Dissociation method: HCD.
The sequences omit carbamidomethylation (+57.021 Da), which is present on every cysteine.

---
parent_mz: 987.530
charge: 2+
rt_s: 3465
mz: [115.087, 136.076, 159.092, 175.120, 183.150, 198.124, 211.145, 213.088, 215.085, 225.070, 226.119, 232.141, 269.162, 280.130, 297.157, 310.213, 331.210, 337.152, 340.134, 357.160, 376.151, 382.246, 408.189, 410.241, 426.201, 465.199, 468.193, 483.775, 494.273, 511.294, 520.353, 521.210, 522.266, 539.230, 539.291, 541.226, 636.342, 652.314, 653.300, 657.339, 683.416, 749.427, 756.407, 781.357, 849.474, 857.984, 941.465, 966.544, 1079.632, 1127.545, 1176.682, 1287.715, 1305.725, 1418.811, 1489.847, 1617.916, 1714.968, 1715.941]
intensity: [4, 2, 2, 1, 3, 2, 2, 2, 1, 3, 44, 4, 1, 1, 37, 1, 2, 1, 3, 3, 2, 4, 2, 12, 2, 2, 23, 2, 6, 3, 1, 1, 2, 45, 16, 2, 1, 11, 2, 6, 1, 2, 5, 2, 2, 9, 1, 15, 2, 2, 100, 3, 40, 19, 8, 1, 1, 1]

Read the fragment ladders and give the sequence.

With a charge of 2+, the precursor at m/z 987.530 amounts to 1973.045 Da as a neutral molecule.

The y ions, taken from the C-terminus, build up from water plus a proton (19.018):
y1 175.120: +156.102 = R
y2 232.141: +57.021 = G
y3 331.210: +99.069 = V
y4 494.273: +163.063 = Y
y5 657.339: +163.066 = Y
y6 756.407: +99.068 = V
y8 966.544: +210.137 = tentatively L/I + P, order unknown
y9 1079.632: +113.088 = L/I
y10 1176.682: +97.050 = P
y11 1305.725: +129.043 = E
y12 1418.811: +113.086 = L/I
y13 1489.847: +71.036 = A
y14 1617.916: +128.069 = Q
y15 1714.968: +97.052 = P
Gap from the last y ion to MH+: 259.08 = tentatively C(+57.02) + V, or M + Q, order unknown

Combined: [259.08]PQALEPL[210.137]VYYVGR. These steps give only the mass of each gap. Read L as L or I.

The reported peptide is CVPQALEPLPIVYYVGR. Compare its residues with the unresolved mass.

C[+57.0215]V accounts for the 259.08 gap (calc. 259.099).
PI accounts for the 210.137 gap (calc. 210.137).
Total: 1973.044 Da calculated, 1973.045 Da from the precursor.

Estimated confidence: 99%
Assigned peaks: {"Imm-Y": 136.076, "y1": 175.120, "internal PL-28": 183.150, "internal PQ-28": 198.124, "internal PL": 211.145, "internal PQ": 226.119, "y2": 232.141, "internal PQA": 297.157, "internal PIV": 310.213, "y3": 331.210, "b3": 357.160, "internal PQAL": 410.241, "internal VYY": 426.201, "b4-17": 468.193, "y8^2+": 483.775, "y4": 494.273, "internal PLPIV": 520.353, "b5-17": 539.230, "internal IVYY": 539.291, "internal PIVYY": 636.342, "b6-17": 652.314, "y5": 657.339, "internal PLPIVY": 683.416, "y6": 756.407, "b7-17": 781.357, "y15-17^2+": 849.474, "y15^2+": 857.984, "y8": 966.544, "y9": 1079.632, "y10": 1176.682, "y11-18": 1287.715, "y11": 1305.725, "y12": 1418.811, "y13": 1489.847, "y14": 1617.916, "y15": 1714.968}